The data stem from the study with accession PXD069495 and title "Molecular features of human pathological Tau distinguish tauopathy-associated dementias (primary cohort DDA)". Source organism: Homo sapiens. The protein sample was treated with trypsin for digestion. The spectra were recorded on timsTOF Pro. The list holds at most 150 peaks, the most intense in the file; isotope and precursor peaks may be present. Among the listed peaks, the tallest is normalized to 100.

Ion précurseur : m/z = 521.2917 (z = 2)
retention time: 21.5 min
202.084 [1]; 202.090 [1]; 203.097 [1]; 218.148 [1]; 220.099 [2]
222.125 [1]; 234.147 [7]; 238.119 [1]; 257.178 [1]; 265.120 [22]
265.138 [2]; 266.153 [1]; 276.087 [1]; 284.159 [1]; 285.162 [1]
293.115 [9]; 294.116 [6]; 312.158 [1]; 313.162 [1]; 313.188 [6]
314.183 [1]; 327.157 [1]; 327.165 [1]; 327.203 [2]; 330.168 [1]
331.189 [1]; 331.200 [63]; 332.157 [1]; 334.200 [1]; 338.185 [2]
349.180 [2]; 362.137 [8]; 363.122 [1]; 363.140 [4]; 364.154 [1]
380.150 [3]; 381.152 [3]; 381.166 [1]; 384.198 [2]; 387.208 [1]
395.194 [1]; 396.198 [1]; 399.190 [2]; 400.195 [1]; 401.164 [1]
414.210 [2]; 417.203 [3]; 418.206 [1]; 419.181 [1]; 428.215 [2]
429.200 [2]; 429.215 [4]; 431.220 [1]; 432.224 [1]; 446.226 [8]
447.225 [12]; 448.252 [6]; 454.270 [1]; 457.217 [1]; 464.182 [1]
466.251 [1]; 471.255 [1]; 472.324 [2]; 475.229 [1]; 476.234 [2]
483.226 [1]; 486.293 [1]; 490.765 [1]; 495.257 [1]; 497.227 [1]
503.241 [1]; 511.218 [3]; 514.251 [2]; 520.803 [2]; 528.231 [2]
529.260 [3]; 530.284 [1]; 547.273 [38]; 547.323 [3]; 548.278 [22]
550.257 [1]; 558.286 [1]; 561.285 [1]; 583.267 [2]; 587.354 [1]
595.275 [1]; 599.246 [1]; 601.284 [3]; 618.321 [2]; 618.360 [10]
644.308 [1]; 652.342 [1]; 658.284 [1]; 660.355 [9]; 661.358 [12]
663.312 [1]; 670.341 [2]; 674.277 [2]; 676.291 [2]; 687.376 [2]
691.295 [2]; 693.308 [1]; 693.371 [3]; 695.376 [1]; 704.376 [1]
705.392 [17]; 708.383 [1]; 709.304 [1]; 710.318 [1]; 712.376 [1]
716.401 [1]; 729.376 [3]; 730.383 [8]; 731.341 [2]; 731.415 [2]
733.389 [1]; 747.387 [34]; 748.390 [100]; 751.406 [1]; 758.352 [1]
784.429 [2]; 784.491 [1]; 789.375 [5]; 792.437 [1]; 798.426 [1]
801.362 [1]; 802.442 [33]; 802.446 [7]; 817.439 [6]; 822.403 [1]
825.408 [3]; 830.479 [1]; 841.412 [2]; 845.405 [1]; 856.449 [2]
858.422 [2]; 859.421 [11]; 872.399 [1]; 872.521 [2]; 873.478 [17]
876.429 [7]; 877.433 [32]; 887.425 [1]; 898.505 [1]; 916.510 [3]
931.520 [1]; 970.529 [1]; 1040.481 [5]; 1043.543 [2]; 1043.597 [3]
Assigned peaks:
y3 +SSR: 349.180
y4 +V: 448.252
y5 +V: 547.323
y6 +A: 618.360
y7 +S: 705.392
y8 +P: 802.442
y9 +A: 873.478
y10 +P: 970.529
b6: 495.257
y3-NH3: 332.157
y4-NH3: 431.220
y7-H2O: 687.376
y8-H2O: 784.429
y9-NH3: 856.449
b3-H2O: 222.125
ID: APAPSAVVSSR, 99%
Modifications: none
Formula: C44H76N14O15
Calculated monoisotopic mass: 1040.5615 Da
Precursor error: +7.1 ppm
Intensity explained: 14%
Cleavages seen: 8 of 10
Protein: Serine/threonine-protein kinase LMTK3 (LMTK3, Q96Q04)
Organism: Homo sapiens
Precursor neutral mass: 1040.569 Da
Order taken from the database: S9-R11